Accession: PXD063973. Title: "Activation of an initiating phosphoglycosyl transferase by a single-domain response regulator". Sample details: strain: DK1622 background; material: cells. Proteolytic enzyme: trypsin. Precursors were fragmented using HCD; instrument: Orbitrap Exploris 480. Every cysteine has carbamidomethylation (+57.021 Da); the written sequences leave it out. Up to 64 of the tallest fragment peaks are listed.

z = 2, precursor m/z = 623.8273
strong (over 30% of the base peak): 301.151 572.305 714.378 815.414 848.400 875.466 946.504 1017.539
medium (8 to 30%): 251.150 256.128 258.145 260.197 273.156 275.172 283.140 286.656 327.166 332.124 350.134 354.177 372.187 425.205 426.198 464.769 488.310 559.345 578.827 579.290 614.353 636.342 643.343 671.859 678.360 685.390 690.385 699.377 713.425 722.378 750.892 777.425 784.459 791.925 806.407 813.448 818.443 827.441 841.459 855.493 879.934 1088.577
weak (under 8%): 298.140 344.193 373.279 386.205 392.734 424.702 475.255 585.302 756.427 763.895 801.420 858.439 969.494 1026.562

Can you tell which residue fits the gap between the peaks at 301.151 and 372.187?
They sit 71.036 apart, and that matches alanine (A) (residue mass 71.037).

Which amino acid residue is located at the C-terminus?
K, that is, lysine.

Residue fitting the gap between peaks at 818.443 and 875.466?
The gap comes to 57.023. The residue that fits is glycine (G), residue mass 57.021.

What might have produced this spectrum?
ASAAAGQMADLLK, probability 99%

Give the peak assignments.
  260.20 y2
  273.16 a4
  283.14 b4-18
  301.15 b4
  344.19 a5
  354.18 b5-18
  372.19 b5
  373.28 y3
  488.31 y4
  559.35 y5
  690.39 y6
  801.42 y7-17
  818.44 y7
  858.44 y8-17
  875.47 y8
  946.50 y9
  1017.54 y10
  1088.58 y11
Likely also present: VTKADVVAALEGGEKNVVAAPAEQK (4+, m/z 624.34): y2 275.17, y5 572.31, b6 614.35, y6 643.34, y7 714.38, b8 784.46, y8 813.45, b9 855.49, y10 1026.56